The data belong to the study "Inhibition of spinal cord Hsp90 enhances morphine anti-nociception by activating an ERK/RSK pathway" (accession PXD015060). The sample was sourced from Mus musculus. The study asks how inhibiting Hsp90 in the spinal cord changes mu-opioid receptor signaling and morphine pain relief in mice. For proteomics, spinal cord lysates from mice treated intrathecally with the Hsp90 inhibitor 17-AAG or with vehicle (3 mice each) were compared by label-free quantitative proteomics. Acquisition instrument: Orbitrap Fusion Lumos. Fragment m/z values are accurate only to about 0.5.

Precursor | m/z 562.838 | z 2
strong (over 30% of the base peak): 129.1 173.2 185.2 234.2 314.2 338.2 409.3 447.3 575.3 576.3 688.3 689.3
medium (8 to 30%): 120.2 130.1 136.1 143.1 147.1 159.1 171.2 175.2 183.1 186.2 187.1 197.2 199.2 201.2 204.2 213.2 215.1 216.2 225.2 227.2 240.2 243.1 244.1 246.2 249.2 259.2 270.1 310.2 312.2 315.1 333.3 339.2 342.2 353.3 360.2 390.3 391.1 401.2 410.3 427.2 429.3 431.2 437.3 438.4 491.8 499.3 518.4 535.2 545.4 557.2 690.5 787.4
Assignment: (pyro)-QLLVIGAGGVSK
Probability correct: 0.99
Modifications: cyclisation to pyroglutamate on the N-terminus
Chemical formula: C51H89N13O15
Monoisotopic mass: 1123.6601 Da
Matched intensity: 46%
Backbone bonds with an ion: 10 of 11
Source protein: Carnosine synthase 1 (Carns1, Q6ZPS2)
Location: 395-406
Observed mass: 1123.661 Da
What each peak is:
  147.1 y1
  234.2 y2
  333.3 y3
  390.3 y4
  447.3 y5
  518.4 y6
  575.3 y7
  688.3 y8
  787.4 y9
  225.2 b2
  338.2 b3
  437.3 b4
  129.1 y1-H2O
  429.3 y5-H2O
  197.2 a2
  310.2 a3
  409.3 a4
  576.3 y7 M+1
  689.3 y8 M+1